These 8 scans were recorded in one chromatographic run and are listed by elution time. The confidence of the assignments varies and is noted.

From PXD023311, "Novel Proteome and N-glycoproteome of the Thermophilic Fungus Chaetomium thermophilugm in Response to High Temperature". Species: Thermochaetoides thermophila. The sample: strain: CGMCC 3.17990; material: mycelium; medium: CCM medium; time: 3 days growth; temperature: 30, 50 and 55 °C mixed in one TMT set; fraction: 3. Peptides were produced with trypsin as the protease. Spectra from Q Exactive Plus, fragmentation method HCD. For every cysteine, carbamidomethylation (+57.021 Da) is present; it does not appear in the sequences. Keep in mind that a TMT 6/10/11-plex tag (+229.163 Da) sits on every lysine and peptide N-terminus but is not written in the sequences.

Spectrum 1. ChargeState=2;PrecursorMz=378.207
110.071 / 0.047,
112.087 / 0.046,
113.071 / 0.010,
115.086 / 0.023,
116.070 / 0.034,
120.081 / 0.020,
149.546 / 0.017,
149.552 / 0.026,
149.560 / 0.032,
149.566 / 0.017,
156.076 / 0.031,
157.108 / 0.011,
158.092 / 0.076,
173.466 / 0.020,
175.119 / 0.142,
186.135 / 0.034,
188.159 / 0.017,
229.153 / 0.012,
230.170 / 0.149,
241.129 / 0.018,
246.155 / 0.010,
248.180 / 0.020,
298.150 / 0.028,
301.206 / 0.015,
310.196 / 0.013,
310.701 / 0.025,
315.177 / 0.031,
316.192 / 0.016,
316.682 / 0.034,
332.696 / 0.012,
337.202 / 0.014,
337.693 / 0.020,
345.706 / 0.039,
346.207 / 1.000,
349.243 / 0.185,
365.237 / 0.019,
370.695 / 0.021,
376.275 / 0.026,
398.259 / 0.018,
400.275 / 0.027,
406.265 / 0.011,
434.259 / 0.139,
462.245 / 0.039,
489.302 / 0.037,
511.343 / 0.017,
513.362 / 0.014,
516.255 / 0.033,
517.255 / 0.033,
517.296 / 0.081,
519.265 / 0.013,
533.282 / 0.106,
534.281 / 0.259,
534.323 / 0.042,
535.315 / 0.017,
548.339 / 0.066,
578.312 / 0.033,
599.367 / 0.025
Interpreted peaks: no assignments
ID: unknown

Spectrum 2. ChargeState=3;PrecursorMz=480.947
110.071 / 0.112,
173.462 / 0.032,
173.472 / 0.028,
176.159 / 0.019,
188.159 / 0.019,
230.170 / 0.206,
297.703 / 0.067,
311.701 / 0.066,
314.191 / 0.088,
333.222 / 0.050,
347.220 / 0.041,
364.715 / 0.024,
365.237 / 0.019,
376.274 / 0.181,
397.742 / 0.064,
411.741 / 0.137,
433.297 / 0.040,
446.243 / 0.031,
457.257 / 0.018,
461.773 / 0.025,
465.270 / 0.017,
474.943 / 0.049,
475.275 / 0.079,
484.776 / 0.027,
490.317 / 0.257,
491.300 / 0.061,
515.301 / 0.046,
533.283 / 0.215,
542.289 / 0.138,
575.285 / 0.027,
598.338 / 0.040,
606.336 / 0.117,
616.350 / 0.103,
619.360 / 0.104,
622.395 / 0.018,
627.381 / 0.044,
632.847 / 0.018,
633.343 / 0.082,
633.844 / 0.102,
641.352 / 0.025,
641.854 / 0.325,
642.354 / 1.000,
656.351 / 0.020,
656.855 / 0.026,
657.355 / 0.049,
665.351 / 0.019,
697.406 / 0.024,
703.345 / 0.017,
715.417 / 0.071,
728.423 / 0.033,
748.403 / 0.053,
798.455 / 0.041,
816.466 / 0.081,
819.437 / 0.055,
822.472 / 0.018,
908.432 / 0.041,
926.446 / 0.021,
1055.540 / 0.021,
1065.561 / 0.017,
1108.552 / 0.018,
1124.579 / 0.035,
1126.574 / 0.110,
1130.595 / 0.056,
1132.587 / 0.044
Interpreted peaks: no assignments
ID: none found
Several fragments fit a peptide of similar m/z: DVATVTHGGK (3+), giving y1 376.27, y2 433.30, y3 490.32, b3 515.30, b4 616.35, y4 627.38, b5 715.42, y5 728.42, b6 816.47

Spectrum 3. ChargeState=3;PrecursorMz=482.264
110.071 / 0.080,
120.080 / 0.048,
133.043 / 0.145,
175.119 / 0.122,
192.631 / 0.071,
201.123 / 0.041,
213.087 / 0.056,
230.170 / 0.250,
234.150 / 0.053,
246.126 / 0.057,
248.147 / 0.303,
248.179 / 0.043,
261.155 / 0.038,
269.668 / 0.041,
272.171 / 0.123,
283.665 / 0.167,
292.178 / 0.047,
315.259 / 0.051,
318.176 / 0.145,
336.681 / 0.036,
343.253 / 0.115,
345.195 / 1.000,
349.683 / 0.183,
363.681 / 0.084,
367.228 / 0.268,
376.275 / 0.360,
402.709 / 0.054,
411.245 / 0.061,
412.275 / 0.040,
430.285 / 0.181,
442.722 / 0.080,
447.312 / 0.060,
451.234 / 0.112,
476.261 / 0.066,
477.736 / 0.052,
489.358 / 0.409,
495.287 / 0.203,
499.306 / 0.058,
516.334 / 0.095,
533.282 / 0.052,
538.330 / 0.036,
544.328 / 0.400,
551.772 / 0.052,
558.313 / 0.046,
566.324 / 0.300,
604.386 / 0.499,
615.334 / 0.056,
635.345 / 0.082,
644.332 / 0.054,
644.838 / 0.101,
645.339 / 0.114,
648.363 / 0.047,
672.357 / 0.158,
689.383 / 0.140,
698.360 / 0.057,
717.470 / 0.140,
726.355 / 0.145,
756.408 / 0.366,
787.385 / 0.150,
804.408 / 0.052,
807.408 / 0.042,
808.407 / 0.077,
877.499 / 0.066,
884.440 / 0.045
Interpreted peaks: no assignments
ID: unidentified

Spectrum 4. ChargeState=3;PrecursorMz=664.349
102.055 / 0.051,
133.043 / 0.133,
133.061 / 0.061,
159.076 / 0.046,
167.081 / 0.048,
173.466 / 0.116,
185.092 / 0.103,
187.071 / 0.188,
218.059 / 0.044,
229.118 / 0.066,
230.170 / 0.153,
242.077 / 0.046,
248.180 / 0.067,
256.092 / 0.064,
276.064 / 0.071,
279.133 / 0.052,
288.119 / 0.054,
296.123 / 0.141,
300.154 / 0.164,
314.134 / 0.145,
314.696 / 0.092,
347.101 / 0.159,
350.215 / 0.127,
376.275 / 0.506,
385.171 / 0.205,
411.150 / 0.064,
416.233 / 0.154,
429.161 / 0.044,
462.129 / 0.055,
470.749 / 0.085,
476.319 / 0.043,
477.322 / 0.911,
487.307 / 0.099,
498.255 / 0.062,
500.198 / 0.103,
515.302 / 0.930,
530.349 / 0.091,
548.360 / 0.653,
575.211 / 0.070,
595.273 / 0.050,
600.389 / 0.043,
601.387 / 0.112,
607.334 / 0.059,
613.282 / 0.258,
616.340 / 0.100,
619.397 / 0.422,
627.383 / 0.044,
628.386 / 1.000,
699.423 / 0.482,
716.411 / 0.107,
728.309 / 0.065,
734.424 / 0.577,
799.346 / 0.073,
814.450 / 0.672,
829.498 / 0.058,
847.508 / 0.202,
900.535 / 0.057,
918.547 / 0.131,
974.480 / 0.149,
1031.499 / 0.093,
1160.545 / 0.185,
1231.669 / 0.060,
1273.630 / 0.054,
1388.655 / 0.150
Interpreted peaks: no assignments
ID: no peptide assigned

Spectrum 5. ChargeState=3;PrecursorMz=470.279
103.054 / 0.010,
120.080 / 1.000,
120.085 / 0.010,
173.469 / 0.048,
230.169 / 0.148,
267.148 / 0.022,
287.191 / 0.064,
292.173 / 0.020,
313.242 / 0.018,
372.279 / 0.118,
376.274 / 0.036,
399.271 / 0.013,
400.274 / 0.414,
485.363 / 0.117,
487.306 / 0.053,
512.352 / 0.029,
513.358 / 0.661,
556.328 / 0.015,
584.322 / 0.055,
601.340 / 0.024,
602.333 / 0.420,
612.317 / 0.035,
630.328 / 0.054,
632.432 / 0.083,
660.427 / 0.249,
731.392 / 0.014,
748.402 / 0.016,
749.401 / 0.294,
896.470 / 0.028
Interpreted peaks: no assignments
ID: no reliable match

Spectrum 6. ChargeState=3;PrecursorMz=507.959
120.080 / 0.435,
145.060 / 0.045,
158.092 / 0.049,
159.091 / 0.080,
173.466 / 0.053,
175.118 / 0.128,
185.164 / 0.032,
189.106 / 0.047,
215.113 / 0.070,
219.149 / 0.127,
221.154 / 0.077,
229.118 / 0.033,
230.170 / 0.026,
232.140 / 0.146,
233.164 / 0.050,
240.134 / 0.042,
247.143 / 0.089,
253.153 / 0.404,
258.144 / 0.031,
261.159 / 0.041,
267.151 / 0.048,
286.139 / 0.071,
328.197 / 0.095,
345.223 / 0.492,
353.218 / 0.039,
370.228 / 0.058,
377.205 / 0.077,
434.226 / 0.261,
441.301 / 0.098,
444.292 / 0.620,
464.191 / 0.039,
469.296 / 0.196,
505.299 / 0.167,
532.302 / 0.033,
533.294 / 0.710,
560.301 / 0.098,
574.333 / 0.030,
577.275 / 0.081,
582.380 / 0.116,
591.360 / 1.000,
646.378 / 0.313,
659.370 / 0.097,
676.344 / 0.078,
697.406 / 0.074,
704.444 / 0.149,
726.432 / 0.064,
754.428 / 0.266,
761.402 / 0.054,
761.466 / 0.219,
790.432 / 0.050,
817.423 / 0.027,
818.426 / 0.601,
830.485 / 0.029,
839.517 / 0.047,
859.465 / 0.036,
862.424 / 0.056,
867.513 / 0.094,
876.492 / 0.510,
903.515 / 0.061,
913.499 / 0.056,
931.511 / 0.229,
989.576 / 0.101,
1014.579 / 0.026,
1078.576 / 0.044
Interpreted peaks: no assignments
ID: no confident match

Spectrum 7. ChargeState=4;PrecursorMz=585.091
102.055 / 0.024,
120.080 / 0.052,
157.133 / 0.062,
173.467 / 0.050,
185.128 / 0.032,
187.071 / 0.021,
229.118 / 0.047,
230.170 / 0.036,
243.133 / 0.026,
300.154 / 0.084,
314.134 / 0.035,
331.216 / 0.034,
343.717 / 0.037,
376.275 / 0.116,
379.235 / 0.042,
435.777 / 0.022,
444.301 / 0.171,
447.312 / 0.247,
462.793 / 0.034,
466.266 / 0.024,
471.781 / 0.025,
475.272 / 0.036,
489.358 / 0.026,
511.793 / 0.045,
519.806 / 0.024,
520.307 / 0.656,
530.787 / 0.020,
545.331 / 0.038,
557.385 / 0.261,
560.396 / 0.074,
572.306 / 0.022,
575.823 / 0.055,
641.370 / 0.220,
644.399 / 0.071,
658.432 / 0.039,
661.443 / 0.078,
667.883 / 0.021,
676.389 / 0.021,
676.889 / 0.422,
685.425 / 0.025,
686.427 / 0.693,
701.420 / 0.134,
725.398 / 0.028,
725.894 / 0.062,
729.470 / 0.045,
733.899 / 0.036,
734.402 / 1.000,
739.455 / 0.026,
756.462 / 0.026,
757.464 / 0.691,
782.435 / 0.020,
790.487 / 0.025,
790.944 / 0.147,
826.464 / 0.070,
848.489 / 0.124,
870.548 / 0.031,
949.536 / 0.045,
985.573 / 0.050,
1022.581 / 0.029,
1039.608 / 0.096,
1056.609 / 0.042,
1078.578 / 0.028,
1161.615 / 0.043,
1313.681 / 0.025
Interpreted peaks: no assignments
ID: unknown

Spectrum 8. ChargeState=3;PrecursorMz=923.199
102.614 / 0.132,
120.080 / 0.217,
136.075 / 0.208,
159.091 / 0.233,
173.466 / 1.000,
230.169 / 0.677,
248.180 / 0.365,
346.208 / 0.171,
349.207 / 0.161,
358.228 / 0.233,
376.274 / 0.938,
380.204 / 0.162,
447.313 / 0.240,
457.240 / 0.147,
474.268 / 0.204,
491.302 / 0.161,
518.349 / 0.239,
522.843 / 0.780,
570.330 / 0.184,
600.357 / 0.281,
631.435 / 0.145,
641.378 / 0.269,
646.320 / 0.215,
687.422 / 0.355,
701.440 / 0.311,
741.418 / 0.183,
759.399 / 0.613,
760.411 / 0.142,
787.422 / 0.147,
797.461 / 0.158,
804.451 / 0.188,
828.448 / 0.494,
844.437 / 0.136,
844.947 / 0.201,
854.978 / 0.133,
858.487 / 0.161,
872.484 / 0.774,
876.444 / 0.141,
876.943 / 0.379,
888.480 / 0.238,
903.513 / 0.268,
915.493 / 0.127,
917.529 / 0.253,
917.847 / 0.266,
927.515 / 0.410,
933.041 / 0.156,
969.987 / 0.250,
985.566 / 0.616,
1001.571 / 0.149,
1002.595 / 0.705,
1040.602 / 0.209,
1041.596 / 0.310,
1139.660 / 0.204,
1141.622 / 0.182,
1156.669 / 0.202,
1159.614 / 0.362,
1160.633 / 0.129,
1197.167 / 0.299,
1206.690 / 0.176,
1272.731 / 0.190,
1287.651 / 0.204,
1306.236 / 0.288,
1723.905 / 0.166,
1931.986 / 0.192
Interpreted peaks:
- 376.27: y1 +K
- 491.30: y2 +D
- 687.42: y4 +PV
- 522.84: y5++ +K
- 797.46: y10++
- 933.04: y13++ +SLA
- 358.23: b1 +Q
- 804.45: b5
- 903.51: b6 +V
- 1723.91: b14
- 1197.17: y18-NH3++
- 787.42: b5-NH3
- 917.53: precursor-NH3+++
- 120.08: imm. F
- 230.17: whole tag
ID: QVAEFVSLAFSSLDKPVDK
Conf.: fairly confident